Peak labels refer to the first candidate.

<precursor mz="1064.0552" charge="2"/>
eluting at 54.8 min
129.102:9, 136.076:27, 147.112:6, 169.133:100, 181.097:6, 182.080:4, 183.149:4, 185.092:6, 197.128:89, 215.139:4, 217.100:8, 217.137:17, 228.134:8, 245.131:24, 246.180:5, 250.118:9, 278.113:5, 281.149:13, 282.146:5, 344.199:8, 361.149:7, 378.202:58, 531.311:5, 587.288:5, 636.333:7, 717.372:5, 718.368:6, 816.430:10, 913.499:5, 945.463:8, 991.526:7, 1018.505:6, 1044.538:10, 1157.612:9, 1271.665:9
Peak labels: 182.080 (y1 +Y), 281.149 (y2 +V), 378.202 (y3 +P), 245.131 (b2 +ML), 344.199 (b3 +V), 587.288 (b5 +QD), 816.430 (b7 +KT), 945.463 (b8 +E), 1044.538 (b9 +V), 1157.612 (b10 +L), 1271.665 (b11 +N), 636.333 (b11 2+), 217.137 (a2), 169.133 (internal PV-CO), 197.128 (internal PV), 215.139 (internal TI), 228.134 (internal VQ), 250.118 (internal NY-CO), 278.113 (internal NY), 136.076 (immonium Y)
Proposed peptides:
* MLVQDKTEVLNYTTIPVY 0.99
Modifications: none; Molecular formula: C97H155N21O30S; Explained intensity: 82%; Protein's organism: Mus musculus; Neutral mass: 2126.096 Da; Termini: one end was not made by the enzyme; Order taken from the database: M1-L2, Q4-D5, K6-T7, Y12-I15

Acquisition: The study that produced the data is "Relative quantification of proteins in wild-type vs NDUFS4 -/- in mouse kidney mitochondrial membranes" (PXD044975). Organism(s): Mus musculus. The sample: material: kidney mitochondrial membranes; genotype: wild type; health: healthy; time: age 4-5 weeks. Protease used: trypsin. MS instrument: Q Exactive HF | fragmentation: HCD.